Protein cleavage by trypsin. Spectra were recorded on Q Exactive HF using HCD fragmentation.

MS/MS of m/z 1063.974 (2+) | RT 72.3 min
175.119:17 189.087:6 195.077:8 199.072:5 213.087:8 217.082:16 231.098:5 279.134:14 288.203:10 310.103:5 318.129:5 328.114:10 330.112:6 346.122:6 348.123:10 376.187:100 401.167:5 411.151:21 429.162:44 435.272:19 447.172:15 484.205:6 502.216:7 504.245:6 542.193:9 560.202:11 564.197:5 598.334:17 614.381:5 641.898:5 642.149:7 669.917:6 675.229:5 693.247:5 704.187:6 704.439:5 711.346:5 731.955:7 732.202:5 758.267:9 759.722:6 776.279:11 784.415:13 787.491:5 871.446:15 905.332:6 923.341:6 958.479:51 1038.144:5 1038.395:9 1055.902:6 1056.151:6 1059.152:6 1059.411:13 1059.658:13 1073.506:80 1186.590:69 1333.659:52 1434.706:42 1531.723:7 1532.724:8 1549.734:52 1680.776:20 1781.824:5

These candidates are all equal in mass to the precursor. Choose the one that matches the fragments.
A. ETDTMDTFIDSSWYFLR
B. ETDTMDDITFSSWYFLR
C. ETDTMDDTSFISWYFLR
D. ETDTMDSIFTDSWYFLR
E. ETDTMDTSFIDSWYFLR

Option A, ETDTMDTFIDSSWYFLR. b and y ions matched in the spectrum: 18 for A, 15 for B, 14 for C, 14 for D and 15 for E.

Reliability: near certain
Assigned peaks: 175.119 y(1), 288.203 y(2), 435.272 y(3), 598.334 y(4), 784.415 y(5), 871.446 y(6), 958.479 y(7), 1073.506 y(8), 1186.590 y(9), 1333.659 y(10), 1434.706 y(11), 1549.734 y(12), 1680.776 y(13), 1781.824 y(14), 231.098 b(2), 346.122 b(3), 447.172 b(4), 693.247 b(6), 1531.723 y(12)-H2O, 213.087 b(2)-H2O, 328.114 b(3)-H2O, 429.162 b(4)-H2O, 560.202 b(5)-H2O, 675.229 b(6)-H2O, 776.279 b(7)-H2O, 923.341 b(8)-H2O, 318.129 a(3), 189.087 int TD-CO, 199.072 int TD-H2O, 217.082 int TD, 330.112 int DTM-H2O, 348.123 int DTM, 376.187 int FID, 1532.724 y(12)-H2O isotope